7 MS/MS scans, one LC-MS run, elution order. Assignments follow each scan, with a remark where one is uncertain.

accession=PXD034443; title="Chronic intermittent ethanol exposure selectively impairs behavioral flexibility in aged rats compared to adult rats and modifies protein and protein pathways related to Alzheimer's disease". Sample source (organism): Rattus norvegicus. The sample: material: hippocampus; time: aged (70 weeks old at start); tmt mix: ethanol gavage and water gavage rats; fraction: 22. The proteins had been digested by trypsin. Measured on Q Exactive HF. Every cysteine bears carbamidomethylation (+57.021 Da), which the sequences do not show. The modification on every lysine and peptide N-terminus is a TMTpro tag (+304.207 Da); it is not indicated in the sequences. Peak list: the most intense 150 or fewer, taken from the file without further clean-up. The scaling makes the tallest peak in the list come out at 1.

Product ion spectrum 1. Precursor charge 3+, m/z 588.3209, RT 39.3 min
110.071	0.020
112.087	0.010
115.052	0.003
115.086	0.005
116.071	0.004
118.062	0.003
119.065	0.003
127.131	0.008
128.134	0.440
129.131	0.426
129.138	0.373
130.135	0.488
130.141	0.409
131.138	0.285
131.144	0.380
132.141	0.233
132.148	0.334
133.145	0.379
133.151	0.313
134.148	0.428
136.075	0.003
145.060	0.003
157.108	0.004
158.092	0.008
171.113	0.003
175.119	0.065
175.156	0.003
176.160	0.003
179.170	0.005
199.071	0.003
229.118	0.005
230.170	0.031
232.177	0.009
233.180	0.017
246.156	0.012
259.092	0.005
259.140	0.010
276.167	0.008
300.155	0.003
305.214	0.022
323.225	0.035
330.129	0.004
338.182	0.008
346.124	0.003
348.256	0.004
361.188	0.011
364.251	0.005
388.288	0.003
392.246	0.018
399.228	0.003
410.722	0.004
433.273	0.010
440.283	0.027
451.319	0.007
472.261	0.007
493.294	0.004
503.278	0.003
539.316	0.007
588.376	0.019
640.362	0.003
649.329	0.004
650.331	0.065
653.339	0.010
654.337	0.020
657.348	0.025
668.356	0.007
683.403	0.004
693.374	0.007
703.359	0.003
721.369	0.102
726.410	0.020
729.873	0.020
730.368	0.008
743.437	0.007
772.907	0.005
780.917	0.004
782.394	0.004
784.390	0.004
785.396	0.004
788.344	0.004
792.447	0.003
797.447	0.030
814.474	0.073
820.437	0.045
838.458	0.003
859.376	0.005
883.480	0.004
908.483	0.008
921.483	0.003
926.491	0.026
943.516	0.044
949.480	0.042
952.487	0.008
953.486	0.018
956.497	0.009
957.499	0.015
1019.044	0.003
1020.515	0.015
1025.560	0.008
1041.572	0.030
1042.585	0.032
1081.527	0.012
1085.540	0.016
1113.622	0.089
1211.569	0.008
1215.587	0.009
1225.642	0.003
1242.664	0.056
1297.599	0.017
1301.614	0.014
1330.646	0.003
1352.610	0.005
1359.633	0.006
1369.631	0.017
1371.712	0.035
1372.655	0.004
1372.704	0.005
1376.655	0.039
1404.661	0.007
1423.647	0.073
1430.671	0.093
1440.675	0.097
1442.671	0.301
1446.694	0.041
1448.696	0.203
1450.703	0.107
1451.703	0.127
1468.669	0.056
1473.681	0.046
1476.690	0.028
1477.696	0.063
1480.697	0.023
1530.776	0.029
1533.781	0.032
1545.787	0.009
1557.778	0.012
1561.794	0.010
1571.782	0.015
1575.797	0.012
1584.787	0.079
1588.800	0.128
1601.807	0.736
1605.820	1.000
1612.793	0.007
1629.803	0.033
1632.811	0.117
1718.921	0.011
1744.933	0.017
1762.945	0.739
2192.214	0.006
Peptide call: unknown

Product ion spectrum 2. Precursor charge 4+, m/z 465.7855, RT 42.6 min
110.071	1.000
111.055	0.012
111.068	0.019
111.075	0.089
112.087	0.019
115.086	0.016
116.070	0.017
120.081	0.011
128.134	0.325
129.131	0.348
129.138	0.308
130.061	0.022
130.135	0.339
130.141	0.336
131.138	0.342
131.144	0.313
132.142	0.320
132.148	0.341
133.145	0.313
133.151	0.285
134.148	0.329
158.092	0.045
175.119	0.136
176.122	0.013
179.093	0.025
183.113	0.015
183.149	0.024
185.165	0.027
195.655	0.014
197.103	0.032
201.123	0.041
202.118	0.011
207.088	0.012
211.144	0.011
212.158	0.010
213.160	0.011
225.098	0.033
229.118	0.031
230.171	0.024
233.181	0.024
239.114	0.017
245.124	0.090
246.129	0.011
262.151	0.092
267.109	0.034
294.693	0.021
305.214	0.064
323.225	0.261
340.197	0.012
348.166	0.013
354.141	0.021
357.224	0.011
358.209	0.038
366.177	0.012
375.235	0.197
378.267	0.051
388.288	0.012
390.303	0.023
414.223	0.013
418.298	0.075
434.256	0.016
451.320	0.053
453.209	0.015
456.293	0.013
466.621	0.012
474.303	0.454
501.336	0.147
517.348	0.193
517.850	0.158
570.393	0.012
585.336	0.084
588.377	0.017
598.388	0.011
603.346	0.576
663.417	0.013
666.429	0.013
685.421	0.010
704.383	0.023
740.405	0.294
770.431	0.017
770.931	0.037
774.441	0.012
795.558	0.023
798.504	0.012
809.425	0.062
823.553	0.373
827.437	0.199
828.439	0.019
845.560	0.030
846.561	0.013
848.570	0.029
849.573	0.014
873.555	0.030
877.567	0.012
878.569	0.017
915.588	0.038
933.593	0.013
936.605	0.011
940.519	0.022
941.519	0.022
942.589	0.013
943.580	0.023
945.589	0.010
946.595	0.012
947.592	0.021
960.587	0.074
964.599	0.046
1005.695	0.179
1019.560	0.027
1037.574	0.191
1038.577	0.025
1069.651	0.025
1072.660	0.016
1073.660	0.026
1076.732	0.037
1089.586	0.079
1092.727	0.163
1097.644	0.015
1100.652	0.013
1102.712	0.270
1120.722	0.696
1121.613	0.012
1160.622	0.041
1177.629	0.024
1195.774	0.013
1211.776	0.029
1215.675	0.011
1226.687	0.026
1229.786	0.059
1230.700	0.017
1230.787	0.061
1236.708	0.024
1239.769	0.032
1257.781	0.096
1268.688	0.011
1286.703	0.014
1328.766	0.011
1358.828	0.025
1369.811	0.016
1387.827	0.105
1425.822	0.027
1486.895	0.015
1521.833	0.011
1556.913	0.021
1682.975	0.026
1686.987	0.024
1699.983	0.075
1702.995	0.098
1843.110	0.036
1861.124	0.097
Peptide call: unidentified

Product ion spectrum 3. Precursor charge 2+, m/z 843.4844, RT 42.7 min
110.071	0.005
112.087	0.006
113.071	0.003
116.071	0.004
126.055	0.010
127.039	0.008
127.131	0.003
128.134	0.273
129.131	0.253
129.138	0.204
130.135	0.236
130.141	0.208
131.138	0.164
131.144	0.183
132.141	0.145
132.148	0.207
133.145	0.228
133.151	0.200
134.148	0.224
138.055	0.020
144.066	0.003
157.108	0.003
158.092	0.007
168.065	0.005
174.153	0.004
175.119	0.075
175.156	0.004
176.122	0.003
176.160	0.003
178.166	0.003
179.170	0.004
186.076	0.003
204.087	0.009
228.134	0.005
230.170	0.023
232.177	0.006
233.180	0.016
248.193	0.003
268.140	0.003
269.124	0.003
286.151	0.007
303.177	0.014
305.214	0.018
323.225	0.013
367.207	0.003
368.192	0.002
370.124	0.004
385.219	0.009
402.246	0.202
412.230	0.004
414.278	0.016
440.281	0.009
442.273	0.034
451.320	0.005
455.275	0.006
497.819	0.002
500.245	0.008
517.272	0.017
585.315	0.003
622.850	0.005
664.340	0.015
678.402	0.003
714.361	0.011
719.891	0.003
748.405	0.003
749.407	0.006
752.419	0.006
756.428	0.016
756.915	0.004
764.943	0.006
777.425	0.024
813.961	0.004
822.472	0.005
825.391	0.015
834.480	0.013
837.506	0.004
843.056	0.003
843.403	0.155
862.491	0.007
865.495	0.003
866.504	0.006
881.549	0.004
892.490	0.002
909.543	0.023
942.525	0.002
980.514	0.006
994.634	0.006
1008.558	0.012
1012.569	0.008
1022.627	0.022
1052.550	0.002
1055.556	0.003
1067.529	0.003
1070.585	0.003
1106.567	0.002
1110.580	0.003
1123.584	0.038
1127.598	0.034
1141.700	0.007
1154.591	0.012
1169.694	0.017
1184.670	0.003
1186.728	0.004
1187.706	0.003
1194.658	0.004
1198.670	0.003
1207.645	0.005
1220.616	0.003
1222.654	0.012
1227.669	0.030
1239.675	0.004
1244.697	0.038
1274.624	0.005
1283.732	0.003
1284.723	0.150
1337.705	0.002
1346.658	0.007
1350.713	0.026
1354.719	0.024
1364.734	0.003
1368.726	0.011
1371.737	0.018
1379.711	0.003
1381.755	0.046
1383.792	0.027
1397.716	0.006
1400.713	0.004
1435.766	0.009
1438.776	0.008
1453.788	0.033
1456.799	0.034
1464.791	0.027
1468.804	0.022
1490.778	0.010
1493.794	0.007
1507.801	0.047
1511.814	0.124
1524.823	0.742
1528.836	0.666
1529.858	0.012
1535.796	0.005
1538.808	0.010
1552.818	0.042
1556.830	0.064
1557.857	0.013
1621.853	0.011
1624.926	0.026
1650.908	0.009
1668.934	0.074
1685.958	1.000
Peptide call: no confident match

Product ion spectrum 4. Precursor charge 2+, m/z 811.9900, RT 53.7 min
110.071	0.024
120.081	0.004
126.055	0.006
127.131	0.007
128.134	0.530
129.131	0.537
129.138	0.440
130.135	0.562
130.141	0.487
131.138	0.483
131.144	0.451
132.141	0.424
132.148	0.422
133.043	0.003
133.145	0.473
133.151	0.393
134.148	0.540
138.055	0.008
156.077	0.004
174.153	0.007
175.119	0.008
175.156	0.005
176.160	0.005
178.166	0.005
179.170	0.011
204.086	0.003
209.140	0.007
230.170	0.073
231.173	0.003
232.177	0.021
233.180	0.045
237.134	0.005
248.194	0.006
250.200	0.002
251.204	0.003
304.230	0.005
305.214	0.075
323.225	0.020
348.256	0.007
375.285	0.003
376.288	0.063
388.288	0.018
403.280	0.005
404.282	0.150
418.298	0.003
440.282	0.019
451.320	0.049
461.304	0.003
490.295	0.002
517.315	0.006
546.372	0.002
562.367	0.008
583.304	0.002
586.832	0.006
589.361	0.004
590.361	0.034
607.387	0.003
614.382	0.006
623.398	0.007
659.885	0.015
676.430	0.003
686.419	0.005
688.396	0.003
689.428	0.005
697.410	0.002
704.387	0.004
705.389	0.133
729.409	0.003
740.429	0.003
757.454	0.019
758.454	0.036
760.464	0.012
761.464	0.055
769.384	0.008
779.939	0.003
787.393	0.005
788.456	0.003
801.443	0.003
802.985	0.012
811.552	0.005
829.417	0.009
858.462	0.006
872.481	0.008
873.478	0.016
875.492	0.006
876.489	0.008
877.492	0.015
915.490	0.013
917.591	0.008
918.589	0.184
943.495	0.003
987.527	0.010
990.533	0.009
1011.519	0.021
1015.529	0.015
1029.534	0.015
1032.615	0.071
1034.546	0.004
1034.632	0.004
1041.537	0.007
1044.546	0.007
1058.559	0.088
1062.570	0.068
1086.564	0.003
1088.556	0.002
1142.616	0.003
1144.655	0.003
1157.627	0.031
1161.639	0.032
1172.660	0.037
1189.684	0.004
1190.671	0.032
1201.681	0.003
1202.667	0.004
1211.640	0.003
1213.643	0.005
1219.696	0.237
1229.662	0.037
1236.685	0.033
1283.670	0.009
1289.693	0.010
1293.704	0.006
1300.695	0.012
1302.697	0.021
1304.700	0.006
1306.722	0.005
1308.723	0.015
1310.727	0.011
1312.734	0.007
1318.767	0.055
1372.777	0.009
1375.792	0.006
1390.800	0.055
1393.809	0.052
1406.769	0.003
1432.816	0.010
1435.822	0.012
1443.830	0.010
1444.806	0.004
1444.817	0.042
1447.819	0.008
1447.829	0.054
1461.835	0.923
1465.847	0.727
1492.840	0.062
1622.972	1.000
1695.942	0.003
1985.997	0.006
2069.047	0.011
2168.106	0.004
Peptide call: no peptide assigned

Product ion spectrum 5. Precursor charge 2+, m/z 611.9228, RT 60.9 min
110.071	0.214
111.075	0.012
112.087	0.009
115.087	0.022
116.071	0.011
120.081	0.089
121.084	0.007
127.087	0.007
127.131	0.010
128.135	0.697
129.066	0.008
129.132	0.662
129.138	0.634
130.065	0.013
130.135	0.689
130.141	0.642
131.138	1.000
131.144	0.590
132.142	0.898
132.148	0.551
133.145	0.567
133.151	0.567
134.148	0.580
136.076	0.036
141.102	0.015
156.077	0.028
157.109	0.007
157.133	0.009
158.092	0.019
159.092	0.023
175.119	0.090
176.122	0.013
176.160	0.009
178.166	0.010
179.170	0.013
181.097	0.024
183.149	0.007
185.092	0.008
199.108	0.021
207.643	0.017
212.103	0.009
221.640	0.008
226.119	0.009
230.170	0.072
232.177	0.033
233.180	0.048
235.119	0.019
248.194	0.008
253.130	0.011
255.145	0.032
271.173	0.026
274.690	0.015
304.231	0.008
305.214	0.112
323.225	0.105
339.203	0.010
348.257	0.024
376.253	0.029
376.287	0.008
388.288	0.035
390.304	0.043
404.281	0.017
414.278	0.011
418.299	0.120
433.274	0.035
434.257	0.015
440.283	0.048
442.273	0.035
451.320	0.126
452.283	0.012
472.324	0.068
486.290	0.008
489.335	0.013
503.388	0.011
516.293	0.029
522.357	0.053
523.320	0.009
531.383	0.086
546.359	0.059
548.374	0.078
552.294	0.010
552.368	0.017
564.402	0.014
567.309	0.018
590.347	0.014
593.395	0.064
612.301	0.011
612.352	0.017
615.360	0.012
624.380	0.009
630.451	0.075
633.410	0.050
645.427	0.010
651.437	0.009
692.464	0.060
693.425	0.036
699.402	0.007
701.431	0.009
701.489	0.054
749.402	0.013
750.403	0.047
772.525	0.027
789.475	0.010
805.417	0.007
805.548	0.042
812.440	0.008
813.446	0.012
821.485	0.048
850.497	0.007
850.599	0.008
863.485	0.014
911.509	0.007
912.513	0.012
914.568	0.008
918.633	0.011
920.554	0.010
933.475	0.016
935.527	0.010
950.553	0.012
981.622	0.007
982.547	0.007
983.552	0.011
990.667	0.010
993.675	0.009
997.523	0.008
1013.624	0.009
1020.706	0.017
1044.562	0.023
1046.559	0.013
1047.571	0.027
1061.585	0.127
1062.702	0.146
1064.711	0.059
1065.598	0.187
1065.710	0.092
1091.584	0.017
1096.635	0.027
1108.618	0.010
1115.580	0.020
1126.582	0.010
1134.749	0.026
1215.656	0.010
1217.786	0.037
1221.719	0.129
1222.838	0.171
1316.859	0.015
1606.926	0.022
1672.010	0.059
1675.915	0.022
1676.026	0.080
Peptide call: no confident match

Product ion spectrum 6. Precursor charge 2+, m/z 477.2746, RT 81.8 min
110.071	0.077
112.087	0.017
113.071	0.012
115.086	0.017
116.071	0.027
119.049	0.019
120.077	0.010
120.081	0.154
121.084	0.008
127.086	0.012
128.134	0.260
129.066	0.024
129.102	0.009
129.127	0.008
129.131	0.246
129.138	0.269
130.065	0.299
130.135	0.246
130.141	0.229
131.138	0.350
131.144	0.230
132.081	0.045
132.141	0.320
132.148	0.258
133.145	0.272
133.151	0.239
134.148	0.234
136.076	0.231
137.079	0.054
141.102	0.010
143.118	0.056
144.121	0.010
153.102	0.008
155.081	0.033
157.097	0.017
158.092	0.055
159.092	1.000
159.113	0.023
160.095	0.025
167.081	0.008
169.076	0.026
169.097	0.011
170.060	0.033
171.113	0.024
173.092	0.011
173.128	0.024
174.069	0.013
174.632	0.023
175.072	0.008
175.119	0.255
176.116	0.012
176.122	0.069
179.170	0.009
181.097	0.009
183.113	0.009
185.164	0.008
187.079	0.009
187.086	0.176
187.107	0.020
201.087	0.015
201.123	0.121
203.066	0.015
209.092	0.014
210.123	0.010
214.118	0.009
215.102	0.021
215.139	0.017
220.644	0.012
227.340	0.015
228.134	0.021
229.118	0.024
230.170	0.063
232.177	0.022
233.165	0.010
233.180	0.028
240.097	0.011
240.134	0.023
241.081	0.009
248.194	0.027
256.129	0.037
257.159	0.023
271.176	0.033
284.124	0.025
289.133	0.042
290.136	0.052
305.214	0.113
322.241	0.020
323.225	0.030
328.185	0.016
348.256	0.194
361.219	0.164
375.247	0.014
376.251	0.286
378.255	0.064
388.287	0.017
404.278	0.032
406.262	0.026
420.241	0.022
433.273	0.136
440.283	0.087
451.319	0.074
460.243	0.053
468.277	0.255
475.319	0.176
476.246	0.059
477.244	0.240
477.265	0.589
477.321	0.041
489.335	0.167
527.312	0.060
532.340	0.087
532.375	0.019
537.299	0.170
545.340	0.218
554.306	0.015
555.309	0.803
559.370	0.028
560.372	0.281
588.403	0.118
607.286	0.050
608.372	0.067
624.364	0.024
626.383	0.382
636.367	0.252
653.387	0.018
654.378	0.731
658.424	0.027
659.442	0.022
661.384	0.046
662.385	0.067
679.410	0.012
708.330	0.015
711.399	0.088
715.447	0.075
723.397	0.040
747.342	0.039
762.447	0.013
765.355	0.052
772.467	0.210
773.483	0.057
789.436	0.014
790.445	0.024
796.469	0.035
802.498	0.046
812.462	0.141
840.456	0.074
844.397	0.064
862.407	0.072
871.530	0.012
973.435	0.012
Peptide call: unidentified

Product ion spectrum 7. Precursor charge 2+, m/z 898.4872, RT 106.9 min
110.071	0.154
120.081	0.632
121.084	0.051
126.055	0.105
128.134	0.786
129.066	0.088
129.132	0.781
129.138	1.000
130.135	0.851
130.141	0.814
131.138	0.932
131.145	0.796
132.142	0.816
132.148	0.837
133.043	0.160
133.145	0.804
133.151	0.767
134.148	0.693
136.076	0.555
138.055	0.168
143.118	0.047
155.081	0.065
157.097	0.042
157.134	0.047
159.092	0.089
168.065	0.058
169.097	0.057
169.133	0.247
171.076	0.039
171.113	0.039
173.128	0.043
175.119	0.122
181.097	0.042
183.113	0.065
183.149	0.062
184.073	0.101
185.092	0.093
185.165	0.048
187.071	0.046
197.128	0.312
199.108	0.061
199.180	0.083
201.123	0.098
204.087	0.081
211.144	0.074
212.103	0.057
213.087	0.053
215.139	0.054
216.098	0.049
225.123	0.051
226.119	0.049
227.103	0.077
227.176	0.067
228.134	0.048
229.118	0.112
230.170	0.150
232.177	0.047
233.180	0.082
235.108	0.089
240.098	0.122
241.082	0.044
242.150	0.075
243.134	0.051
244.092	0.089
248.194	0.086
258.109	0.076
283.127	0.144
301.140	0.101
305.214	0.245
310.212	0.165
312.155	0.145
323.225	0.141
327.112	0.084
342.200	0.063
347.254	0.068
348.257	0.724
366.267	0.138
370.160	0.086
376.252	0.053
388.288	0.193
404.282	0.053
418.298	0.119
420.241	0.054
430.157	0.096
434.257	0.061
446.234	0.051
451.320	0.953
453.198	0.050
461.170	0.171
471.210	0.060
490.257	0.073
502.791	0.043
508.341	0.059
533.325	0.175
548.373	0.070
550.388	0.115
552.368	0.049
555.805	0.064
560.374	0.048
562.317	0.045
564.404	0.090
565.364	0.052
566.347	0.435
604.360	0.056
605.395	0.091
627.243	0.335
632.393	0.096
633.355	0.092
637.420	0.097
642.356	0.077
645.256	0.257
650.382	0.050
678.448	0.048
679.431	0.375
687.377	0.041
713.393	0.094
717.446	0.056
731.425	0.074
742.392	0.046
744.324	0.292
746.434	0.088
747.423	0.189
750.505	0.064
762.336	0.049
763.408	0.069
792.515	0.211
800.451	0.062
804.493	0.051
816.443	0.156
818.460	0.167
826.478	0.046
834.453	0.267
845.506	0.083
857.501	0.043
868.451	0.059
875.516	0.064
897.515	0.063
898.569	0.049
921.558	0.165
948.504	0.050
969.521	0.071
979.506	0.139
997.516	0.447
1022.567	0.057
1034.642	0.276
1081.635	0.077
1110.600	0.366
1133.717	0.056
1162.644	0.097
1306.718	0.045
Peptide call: unidentified
Seems to contain ions of: ALDLGTFTGYSALALALALPEAGR [z=3] - y1 175.119, b3 604.360, y6 642.356, y7 713.393, b4 717.446, y8 826.478, b6 875.516, y9 897.515, y11 1081.635